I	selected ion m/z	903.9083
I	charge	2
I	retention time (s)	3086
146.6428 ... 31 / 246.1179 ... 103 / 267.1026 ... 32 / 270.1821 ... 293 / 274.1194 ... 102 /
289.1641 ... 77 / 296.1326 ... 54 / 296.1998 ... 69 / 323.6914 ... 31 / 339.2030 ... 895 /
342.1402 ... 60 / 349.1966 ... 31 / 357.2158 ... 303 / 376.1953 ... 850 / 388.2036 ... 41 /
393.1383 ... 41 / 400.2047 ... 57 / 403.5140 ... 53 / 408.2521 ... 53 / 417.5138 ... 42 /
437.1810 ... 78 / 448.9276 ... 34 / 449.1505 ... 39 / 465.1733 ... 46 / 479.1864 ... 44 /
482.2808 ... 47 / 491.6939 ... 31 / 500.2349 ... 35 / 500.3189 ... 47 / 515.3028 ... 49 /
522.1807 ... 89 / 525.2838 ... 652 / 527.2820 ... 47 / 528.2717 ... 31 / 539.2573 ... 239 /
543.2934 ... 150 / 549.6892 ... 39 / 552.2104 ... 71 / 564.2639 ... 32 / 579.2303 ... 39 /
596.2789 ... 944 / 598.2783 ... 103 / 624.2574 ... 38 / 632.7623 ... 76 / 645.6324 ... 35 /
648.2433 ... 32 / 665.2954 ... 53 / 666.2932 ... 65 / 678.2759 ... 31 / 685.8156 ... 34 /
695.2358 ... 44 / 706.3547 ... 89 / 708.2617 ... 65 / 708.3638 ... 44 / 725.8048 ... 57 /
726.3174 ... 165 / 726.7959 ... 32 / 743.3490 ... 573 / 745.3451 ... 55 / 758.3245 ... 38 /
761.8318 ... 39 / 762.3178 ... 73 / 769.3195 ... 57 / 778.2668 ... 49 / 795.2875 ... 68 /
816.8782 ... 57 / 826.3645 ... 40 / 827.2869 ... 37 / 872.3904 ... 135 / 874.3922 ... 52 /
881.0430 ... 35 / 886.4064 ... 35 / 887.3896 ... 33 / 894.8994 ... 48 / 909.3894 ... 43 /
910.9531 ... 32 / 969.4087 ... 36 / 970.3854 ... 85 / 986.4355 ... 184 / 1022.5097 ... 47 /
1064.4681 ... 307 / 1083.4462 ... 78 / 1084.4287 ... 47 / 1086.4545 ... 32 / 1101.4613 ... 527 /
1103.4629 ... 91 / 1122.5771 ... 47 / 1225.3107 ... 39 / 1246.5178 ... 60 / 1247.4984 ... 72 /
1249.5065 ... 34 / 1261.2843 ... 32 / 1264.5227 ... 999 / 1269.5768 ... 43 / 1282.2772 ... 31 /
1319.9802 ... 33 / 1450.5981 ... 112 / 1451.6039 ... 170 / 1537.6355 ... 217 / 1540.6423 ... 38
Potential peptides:
#1 [Carbamyl]-LISWYDNEFGYSNR (0.85)
Modified residues: carbamylation on the N-terminus; Calculated mass: 1805.8009 Da; Precursor mass error: +0.6 ppm; Intensity explained: 75%; Bond coverage: 11 of 13; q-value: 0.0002; Order not shown by the fragments: L1-I2, N13-R14
Annotated peaks:
b2	270.1821
internal-SW	274.1194
y2	289.1641
b3-H2O	339.2030
b3	357.2158
y3	376.1953
internal-YDN	393.1383
internal-SWY	437.1810
internal-YDNE	522.1807
b4-H2O	525.2838
y4	539.2573
b4	543.2934
internal-SWYD	552.2104
y5	596.2789
y10-NH3^2+	624.2574
y10^2+	632.7623
b5	706.3547
y11^2+	725.8048
y6-NH3	726.3174
y6	743.3490
y12^2+	769.3195
y7	872.3904
prec-H2O^2+	894.8994
y8-NH3	969.4087
y8	986.4355
b8	1064.4681
y9-H2O	1083.4462
y9-NH3	1084.4287
y9	1101.4613
y10-H2O	1246.5178
y10-NH3	1247.4984
y10	1264.5227
y11	1450.5981
y11 13C	1451.6039
y12	1537.6355

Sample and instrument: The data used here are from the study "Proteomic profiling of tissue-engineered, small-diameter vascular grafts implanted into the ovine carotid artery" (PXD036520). The origin of the sample is Ovis aries. Cleavage enzyme: trypsin. These spectra were measured on timsTOF Pro.